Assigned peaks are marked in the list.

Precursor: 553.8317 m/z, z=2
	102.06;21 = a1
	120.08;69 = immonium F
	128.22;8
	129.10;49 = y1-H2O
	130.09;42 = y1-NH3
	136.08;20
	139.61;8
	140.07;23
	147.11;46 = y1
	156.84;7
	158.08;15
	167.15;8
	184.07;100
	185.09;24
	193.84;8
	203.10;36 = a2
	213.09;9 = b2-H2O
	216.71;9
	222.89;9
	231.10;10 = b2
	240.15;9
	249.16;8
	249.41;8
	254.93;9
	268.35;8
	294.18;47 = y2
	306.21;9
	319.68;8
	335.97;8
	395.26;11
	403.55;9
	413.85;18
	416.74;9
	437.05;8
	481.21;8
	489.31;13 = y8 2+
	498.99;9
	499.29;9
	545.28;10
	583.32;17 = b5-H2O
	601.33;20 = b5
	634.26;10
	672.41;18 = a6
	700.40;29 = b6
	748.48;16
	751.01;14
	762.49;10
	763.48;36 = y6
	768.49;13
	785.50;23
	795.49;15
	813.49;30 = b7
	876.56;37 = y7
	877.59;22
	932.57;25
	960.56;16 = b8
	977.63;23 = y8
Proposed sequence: ETLTRVLFK (firm, 99%)
PTMs: none; Error: -0.6 ppm; Backbone bonds with an ion: 7 of 8; Source protein: Actin-related protein 10 (ACTR10, Q9NZ32); Precursor neutral mass: 1105.649 Da; Order not shown by the fragments: T4-R5

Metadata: Sample from Homo sapiens. Recorded for this sample: material: peripheral blood mononuclear cells; clinical group: acute myeloid leukemia; extract: HLA-bound peptides (immunoprecipitation). Undigested sample; no protease applied. Fragmentation: HCD.